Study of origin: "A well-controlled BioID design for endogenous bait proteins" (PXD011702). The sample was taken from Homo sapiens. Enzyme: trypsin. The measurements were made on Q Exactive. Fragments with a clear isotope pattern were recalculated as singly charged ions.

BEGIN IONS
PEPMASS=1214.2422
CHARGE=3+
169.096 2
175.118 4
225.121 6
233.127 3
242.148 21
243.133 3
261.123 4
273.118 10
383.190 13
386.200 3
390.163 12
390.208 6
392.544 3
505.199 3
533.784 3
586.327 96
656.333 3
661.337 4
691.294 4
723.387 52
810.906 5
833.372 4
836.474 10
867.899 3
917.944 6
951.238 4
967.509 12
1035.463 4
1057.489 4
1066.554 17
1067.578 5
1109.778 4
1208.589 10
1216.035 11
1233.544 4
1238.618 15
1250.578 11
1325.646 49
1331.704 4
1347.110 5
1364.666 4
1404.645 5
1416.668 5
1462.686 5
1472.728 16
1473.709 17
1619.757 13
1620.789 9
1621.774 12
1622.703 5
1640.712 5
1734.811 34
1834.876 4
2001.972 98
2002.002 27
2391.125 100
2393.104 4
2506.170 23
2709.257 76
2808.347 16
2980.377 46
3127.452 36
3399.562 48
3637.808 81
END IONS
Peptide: LQSGQFGDVGFNPYEPAVDFFSGDVMIHPVTNR (0.99)
Error: -1.2 ppm; Stretches of unproven order: L1-Q2, S3-G4, G7-D8, G10-N12, P13-E15, P16-V18, D19-F20, G23-D24, P29-V30, T31-N32
Assignments:
169.096: internal PA
175.118: y1
225.121: b2-17
233.127: internal PY-28
242.148: b2
261.123: internal PY
273.118: internal QSG
383.190: internal PAVD
386.200: b4
390.163: internal PYE
390.208: y3
533.784: y9^2
586.327: y5
661.337: b6
723.387: y6
833.372: b8
836.474: y7
867.899: y15^2
967.509: y8
1057.489: y19-17^2
1233.544: b12-17
1238.618: y11
1250.578: b12
1325.646: y12
1472.728: y13
1619.757: y29-17^2
1622.703: b15-17
1734.811: y15
2001.972: y18
2391.125: y21
2709.257: y24
2808.347: y25
2980.377: y27
3127.452: y28
3399.562: y31